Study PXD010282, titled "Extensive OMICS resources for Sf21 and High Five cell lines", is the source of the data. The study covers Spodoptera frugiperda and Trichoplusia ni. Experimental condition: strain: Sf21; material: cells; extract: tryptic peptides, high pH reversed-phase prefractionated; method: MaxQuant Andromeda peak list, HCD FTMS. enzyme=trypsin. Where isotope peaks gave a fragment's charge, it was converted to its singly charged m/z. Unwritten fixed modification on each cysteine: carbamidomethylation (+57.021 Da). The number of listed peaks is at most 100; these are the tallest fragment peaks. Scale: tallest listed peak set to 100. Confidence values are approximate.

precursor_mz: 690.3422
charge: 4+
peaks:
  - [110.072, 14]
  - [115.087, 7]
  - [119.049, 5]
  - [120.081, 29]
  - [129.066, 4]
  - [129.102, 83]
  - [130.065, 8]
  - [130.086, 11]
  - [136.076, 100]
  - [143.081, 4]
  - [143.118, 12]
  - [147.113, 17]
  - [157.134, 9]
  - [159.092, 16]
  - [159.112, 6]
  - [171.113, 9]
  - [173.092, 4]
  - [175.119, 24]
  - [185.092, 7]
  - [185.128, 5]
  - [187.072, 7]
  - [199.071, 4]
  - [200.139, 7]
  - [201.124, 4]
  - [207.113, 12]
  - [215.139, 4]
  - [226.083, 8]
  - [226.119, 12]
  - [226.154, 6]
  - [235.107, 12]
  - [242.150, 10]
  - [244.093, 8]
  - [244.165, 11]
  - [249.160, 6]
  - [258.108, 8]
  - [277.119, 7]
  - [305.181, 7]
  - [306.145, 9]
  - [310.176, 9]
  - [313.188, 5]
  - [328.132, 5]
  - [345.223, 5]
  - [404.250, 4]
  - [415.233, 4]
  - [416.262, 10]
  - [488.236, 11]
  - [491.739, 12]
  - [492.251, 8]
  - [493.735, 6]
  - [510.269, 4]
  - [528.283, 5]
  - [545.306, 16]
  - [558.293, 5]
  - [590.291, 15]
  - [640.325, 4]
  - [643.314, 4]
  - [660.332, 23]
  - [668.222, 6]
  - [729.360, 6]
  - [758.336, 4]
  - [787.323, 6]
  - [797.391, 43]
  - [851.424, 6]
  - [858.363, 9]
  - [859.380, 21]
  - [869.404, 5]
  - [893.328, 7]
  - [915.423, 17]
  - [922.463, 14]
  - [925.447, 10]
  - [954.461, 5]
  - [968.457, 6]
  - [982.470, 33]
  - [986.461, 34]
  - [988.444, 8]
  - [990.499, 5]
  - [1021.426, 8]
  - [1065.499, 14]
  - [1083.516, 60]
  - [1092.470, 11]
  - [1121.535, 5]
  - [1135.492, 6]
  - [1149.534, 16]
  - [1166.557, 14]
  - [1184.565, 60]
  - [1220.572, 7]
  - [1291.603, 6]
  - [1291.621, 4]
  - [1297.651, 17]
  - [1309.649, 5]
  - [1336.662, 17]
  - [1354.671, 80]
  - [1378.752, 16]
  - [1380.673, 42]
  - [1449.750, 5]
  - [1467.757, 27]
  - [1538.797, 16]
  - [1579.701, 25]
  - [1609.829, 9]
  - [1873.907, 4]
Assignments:
  175.12 y1 +R
  345.22 y3 +AV
  416.26 y4 +A
  545.31 y5 +E
  660.33 y6 +D
  797.39 y7 +H
  925.45 y8 +Q
  982.47 y9 +G
  491.74 y9++
  1083.52 y10 +T
  1184.57 y11 +T
  1297.65 y12 +L
  1354.67 y13 +G
  1467.76 y14 +L
  1538.80 y15 +A
  1609.83 y16 +A
  922.46 y18++ +AY
  226.15 b2 +KP
  729.36 b7
  915.42 b9 +GE
  986.46 b10 +A
  493.74 b10++
  1149.53 b11 +Y
  1220.57 b12 +A
  1291.60 b13 +A
  528.28 y5-NH3
  1065.50 y10-H2O
  1166.56 y11-H2O
  1336.66 y13-H2O
  1449.75 y14-H2O
  851.42 b9-CH4SO
  968.46 b10-H2O
  1121.54 a11
  115.09 internal-AA-CO
  129.07 internal-AG
  143.08 internal-AA
  143.12 internal-LG-CO
  157.13 internal-AL-CO
  171.11 internal-LG
  173.09 internal-TA
  185.09 internal-PS
  185.13 internal-AL
  187.07 internal-GE
  207.11 internal-AY-CO
  215.14 internal-LT
  235.11 internal-AY
  242.15 internal-ALG
  258.11 internal-AGE
  306.15 internal-AYA
  313.19 internal-AALG
  110.07 H immonium
  136.08 Y immonium
Assignment: KPPSM(+15.99)TAGEAYAALGLTTGQHDEAAVR (99%)
Mods: oxidation on M5 | Formula: C117H188N34O41S | Monoisotopic mass: 2757.3392 Da | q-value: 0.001 | Stretches of unproven order: K1-P2, P3-A7, G8-E9, A25-V26